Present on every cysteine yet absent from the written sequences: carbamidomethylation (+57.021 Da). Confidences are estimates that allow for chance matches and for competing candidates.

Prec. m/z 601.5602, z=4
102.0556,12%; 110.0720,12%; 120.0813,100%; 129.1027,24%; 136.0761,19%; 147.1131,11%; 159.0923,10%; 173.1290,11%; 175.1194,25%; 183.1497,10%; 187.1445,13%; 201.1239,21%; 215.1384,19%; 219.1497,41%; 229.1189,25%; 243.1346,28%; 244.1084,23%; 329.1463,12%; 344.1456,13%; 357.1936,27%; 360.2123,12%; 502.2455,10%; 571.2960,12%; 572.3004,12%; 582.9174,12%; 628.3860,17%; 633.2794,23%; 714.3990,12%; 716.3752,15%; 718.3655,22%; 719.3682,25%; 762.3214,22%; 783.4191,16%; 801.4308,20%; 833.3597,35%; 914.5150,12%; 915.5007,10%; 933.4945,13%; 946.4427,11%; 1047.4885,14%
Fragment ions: 833.3597 = y7 | 175.1194 = y1 | 633.2794 = y5 | 762.3214 = y6 | 801.4308 = b7 | 783.4191 = b7-H2O | 1047.4885 = y9 | 102.0556 = imm(E) | 329.1463 = int(VND) | 914.5150 = b8 | 714.3990 = b6 | 946.4427 = y8 | 502.2455 = b4
Call: MRDVVLSIVNDLTIAESNCPR at M+1 (prob. 90%)
Modifications: only the fixed ones
Calculated monoisotopic mass: 2401.2094 Da
Intensity explained: 29%
From protein: Collagen alpha-3(VI) chain (COL6A3, P12111)
Location: 2421-2441
Organism: Homo sapiens
Order not shown by the fragments: M1-V4, V5-L6, V9-L12, S17-P20

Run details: Origin (species): Homo sapiens. Conditions of this sample: material: kidney tissue; method: LC-MS/MS, Q Exactive HF. Proteolysis: trypsin. The method of fragmentation was HCD.